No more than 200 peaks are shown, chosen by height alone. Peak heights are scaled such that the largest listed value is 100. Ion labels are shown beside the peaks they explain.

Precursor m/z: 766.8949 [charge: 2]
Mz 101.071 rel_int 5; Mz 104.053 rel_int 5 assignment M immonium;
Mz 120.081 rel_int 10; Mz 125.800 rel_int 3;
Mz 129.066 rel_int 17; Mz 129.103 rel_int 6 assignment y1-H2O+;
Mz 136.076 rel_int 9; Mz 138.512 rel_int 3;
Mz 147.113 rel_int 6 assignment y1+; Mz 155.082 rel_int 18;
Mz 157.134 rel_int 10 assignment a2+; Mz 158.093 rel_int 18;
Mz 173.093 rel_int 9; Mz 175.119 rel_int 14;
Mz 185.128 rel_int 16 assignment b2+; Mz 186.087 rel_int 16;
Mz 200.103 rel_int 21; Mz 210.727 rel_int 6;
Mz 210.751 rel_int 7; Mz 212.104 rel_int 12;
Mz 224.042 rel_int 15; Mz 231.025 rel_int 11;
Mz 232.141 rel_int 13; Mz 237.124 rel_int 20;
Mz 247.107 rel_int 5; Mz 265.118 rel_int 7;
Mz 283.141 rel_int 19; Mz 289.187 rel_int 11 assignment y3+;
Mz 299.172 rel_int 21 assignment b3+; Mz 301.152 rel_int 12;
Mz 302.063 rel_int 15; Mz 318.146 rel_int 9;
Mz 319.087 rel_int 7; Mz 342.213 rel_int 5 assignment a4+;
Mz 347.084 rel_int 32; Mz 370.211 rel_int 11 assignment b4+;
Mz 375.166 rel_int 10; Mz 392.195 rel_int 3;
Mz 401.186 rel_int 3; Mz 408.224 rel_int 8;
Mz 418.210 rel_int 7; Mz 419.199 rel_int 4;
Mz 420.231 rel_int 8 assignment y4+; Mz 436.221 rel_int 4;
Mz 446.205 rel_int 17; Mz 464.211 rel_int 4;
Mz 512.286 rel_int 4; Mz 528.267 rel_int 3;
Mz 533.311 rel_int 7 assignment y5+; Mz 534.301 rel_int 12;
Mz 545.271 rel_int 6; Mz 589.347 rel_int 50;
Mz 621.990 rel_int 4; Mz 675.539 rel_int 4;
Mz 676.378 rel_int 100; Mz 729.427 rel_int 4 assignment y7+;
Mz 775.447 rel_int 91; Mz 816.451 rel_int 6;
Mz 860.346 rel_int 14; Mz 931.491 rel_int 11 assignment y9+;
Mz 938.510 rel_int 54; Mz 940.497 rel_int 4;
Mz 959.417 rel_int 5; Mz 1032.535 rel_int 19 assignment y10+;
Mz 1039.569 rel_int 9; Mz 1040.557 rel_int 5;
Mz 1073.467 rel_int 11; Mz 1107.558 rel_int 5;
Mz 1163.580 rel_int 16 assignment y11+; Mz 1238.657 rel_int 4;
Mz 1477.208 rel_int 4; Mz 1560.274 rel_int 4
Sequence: LANAMTDSPVLMAAK
Confidence: confident
Could also be: none
Mods: none | Elemental formula: C65H113N17O21S2 | Theoretical neutral mass: 1531.7738 Da | Backbone bonds with an ion: 10 of 14 | Protein's organism: Bacillus subtilis | Neutral mass: 1531.775 Da | Order not fixed by the main ion series: L1-A2, D7-S8, P9-V10

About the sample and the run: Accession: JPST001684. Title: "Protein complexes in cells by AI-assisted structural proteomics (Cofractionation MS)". Derived from Bacillus subtilis subsp. subtilis str. 168. Experimental condition: strain: 168. Protein digestion was performed with trypsin. Spectrometer: Q Exactive.